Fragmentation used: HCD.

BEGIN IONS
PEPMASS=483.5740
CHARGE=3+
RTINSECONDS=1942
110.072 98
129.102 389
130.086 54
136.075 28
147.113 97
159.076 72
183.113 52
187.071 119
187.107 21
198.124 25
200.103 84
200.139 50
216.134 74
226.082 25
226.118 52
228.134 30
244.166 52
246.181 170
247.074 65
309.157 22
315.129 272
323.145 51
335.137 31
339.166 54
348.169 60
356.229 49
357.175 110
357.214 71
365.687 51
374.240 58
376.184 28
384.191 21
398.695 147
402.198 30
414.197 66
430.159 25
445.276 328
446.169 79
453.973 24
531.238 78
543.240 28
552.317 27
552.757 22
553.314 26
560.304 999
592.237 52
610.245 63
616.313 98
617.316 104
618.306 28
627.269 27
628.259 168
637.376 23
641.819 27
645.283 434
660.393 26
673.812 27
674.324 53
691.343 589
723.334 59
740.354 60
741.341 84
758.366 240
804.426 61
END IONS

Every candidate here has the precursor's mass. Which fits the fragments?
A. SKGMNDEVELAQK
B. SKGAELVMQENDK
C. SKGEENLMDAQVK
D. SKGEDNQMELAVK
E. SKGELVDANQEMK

Option: C; peptide: SKGEENLMDAQVK.

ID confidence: confident, 99%
Marked peaks: 129.102 (y1-H2O); 130.086 (y1-NH3); 147.113 (y1); 159.076 (int(GE-CO)); 187.071 (int(GE)); 198.124 (b2-H2O); 200.103 (int(AQ)); 200.139 (int(NL-CO)); 216.134 (b2); 228.134 (int(NL)); 246.181 (y2); 247.074 (int(MD)); 315.129 (int(DAQ)); 323.145 (b6++); 339.166 (int(ENL-H2O)); 356.229 (y3-H2O); 357.175 (int(ENL)); 357.214 (y3-NH3); 374.240 (y3); 384.191 (b4-H2O); 402.198 (b4); 414.197 (int(DAQV)); 430.159 (int(GEEN)); 445.276 (y4); 446.169 (int(MDAQ)); 531.238 (b5); 560.304 (y5); 627.269 (b6-H2O); 628.259 (b6-NH3); 645.283 (b6); 674.324 (y6-NH3); 691.343 (y6); 740.354 (b7-H2O); 741.341 (b7-NH3); 758.366 (b7); 804.426 (y7)